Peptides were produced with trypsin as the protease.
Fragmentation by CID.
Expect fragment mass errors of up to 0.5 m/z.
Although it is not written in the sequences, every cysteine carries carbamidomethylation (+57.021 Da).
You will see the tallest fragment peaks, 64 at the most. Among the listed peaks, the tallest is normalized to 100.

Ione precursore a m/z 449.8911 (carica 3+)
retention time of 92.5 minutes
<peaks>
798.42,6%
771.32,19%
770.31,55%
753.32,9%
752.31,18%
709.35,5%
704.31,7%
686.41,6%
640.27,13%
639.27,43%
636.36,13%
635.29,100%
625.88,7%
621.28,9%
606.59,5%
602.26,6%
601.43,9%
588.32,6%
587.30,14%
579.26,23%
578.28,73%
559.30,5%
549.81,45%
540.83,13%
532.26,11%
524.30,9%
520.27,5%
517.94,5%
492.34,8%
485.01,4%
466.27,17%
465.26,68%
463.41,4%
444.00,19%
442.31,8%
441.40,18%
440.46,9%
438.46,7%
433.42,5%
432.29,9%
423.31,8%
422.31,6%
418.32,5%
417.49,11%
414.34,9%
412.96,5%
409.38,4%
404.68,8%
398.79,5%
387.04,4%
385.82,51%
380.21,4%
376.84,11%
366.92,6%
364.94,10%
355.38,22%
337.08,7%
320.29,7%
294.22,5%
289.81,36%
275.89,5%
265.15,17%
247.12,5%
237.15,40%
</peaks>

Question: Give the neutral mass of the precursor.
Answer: Evaluating 3 × (m/z − 1.00728) gives 1346.651 Da.

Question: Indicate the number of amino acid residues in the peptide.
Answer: It has 11 residues.

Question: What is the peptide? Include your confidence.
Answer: HVDILMDTFEK (confidence 99%)

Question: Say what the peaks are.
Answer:
423.31 → y3+
524.30 → y4+
639.27 → y5+
320.29 → y5++
770.31 → y6+
385.82 → y6++
237.15 → b2+
465.26 → b4+
578.28 → b5+
289.81 → b5++
709.35 → b6+
355.38 → b6++
601.43 → b10++
621.28 → y5-H2O+
752.31 → y6-H2O+
376.84 → y6-H2O++
444.00 → precursor-H2O+++
466.27 → b4+ isotope
579.26 → b5+ isotope
640.27 → y5+ isotope
753.32 → y6-H2O+ isotope
771.32 → y6+ isotope

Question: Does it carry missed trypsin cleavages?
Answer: No missed sites.

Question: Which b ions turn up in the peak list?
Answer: b2, b4, b5, b6 and b10.